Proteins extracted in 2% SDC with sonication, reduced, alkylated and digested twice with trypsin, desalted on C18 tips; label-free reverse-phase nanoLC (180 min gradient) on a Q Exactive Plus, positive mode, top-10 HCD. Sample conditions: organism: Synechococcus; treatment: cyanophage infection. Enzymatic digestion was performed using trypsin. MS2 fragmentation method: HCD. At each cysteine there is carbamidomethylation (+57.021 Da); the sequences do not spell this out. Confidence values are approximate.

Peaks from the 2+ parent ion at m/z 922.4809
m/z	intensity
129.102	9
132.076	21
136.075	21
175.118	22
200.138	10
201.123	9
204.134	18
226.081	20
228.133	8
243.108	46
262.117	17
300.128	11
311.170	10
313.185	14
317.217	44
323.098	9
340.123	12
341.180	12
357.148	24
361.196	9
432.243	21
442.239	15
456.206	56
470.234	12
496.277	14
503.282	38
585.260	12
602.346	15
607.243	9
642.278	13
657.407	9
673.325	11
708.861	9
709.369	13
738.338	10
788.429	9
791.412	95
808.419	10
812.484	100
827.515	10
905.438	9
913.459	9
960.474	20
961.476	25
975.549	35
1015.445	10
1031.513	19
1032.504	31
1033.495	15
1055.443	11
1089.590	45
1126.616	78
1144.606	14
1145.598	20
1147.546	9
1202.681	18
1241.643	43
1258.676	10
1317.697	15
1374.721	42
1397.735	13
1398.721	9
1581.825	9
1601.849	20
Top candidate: none found
Precursor neutral mass: 1842.947 Da